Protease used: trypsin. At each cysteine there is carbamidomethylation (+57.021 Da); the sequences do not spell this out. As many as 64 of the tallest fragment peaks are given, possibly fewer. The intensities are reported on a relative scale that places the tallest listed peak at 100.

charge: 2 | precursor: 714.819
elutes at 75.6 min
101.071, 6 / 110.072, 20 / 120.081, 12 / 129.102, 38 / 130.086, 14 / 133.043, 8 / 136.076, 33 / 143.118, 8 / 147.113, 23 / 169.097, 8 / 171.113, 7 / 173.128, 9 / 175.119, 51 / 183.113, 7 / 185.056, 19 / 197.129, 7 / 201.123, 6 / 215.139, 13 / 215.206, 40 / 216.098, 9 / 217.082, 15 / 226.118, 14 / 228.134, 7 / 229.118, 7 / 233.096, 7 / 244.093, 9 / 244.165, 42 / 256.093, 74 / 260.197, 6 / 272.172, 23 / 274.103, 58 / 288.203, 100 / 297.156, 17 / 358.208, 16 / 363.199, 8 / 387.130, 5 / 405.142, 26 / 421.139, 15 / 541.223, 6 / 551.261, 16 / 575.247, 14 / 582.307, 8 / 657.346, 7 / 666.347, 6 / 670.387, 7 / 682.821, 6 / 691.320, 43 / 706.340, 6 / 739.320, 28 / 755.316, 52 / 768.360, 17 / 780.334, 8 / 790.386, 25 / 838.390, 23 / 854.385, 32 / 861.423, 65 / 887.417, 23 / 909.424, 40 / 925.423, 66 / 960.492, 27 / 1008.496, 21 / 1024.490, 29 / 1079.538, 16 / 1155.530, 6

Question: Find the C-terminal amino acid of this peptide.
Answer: It is arginine (R).

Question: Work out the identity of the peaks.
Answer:
175.119 → y1
363.199 → y3
551.261 → y5
755.316 → y7
854.385 → y8
925.423 → y9
1024.490 → y10
1155.530 → y11
274.103 → b3
405.142 → b4
575.247 → b6
691.320 → y7-CH4SO
790.386 → y8-CH4SO
861.423 → y9-CH4SO
960.492 → y10-CH4SO
185.056 → b2-H2O
256.093 → b3-H2O
387.130 → b4-H2O
682.821 → prec-CH4SO++
228.134 → internal AVG

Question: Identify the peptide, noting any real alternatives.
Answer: DSAMVAVGM[+15.9949]GMTSR
Confidence in the match: very strong, 98%

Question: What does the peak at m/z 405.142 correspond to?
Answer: Peak m/z 405.142 -> b4: the first 4 residues (DSAM), charge 1+.

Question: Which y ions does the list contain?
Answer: y1, y3, y5, y7, y8, y9, y10 and y11.

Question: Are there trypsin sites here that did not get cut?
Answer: The peptide contains none.